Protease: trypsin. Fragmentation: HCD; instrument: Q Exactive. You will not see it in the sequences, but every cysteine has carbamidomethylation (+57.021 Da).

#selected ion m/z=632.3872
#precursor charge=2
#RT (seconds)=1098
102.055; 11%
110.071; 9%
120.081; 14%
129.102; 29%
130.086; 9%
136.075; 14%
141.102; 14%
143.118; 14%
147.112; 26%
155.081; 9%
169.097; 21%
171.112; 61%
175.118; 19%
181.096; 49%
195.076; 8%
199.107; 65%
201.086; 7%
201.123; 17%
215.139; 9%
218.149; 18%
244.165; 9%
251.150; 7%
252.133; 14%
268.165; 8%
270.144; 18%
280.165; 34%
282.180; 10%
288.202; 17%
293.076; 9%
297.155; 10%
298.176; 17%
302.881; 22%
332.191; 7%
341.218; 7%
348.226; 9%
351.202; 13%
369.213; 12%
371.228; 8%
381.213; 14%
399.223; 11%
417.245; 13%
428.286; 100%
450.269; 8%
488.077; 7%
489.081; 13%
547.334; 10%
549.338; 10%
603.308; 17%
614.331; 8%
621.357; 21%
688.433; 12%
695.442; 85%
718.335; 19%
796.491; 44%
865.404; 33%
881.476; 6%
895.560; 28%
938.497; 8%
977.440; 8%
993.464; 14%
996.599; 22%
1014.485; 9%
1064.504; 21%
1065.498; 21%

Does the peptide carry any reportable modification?
Nope.

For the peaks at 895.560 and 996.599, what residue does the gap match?
Subtraction gives 101.039, which matches the residue mass of threonine (T) (101.048).

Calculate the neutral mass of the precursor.
1262.760 Da, i.e. (m/z − 1.00728) × 2.

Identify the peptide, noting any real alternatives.
- VAPTVTPAVPLAK - 0.99

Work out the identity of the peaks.
- 129.102: y1-H2O
- 130.086: y1-NH3
- 143.118: a2
- 147.112: y1
- 171.112: b2
- 201.123: y2-NH3
- 218.149: y2
- 252.133: int(APT-H2O)
- 268.165: b3
- 270.144: int(APT)
- 280.165: int(PTV-H2O)
- 282.180: int(PLA)
- 298.176: int(PTV)
- 341.218: a4
- 348.226: y7^2
- 351.202: b4-H2O
- 369.213: b4
- 399.223: int(PTVT)
- 428.286: y4
- 450.269: b5-H2O
- 547.334: y11^2
- 549.338: int(PAVPLA)
- 695.442: y7
- 796.491: y8
- 895.560: y9
- 996.599: y10

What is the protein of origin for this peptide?
Obscurin (Obscn, A2AAJ9), residues 6054 to 6066.

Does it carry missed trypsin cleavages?
No missed sites.